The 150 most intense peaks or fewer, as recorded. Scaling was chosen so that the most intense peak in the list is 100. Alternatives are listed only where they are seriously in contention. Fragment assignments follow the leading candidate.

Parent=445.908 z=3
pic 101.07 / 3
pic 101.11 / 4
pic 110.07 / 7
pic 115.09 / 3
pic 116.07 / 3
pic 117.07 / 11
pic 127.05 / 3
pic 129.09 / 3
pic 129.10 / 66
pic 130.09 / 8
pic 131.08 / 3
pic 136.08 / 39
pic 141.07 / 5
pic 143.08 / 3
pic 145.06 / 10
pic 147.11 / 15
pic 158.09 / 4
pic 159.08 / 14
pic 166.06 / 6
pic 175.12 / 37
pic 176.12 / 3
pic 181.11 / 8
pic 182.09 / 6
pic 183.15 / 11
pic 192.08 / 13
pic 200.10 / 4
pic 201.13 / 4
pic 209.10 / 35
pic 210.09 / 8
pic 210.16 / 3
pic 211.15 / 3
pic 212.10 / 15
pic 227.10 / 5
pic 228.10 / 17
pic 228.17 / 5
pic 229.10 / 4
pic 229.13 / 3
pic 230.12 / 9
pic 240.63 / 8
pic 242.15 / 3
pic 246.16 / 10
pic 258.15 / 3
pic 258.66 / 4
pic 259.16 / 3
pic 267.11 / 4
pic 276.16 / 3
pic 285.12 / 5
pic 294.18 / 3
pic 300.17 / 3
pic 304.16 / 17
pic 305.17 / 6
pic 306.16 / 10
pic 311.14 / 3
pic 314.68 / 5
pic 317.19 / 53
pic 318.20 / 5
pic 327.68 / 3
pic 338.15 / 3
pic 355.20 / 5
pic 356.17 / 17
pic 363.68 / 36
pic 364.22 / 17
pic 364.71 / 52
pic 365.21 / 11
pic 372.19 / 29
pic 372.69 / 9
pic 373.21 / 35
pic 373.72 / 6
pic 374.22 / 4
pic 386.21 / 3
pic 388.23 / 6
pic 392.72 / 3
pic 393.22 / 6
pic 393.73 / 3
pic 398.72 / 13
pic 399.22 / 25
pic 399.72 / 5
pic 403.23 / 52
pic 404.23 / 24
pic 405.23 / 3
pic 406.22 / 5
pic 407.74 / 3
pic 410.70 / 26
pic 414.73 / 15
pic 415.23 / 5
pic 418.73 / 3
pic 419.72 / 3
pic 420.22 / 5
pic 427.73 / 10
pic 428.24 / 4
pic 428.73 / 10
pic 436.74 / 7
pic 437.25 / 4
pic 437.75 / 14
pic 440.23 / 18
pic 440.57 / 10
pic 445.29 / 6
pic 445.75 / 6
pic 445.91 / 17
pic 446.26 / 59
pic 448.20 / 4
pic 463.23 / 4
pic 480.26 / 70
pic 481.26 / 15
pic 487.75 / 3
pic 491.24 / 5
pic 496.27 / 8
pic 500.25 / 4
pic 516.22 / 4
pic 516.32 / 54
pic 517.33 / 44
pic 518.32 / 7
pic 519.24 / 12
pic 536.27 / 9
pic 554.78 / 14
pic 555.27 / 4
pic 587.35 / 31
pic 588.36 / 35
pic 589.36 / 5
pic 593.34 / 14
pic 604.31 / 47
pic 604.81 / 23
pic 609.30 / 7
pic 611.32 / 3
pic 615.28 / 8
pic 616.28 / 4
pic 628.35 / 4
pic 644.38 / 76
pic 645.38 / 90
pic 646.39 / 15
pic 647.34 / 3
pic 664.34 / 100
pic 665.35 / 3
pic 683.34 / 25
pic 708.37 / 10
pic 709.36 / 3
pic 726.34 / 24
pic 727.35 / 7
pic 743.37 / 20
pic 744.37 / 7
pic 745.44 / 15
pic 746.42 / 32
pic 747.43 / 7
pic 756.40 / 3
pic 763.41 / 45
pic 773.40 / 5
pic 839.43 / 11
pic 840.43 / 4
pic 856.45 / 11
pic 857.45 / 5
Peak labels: y1 (175.12), y2 (246.16), y3 (317.19), y4 (480.26), y4(2+) (240.63), y5 (593.34), y6 (708.37), y9(2+) (554.78), y10(2+) (604.31), b2 (228.17), b5 (628.35), b5(2+) (314.68), b6 (743.37), b6(2+) (372.19), b7 (856.45), y1-NH3 (158.09), y2-NH3 (229.13), y3-NH3 (300.17), y4-NH3 (463.23), b2-H2O (210.16), b2-NH3 (211.15), b5-NH3 (611.32), b5-NH3(2+) (306.16), b6-NH3 (726.34), b6-NH3(2+) (363.68), b7-NH3 (839.43), b7-H2O(2+) (419.72), b7-NH3(2+) (420.22), a1 (101.11), precursor-NH3(3+) (440.23), precursor(3+) (445.91), internal VRED (500.25), immonium Y (136.08), y1 13C (176.12), y3 13C (318.20), b6(2+) 13C (372.69), precursor-NH3(3+) 13C (440.57), y4 13C (481.26), y10(2+) 13C (604.81), b6-NH3 13C (727.35), b6 13C (744.37), b7-NH3 13C (840.43), b7 13C (857.45)
Proposed peptides: {"KVREDDLYAAR": 0.99}
Modifications: none
Calculated mass: 1334.6943 Da
Backbone bonds with an ion: 8 of 10
Protein: Aminotransferase, class IV (DVU_3047, Q726Q9)
Location: 254-264
Species: Nitratidesulfovibrio vulgaris
Stretches of unproven order: R3-D5
Further peaks fit a co-eluting peptide: AHFYPEK (2+, m/z 446.22): y1 (147.11), b2 (209.10), y2 (276.16), b3 (356.17), y3 (373.21), b4 (519.24), y4 (536.27), y5 (683.34)

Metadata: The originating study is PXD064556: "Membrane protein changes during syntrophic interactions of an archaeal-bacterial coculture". The study covers Nitratidesulfovibrio vulgaris str. Hildenborough and Methanococcus maripaludis S2. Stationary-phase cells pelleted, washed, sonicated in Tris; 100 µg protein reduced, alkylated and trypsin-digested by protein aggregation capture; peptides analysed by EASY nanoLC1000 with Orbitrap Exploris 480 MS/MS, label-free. The sample: material: whole cells; medium: CCMA medium, anaerobic, 37 °C; time: stationary phase. Protease: trypsin. Instrument and fragmentation method: Orbitrap Exploris 480, HCD.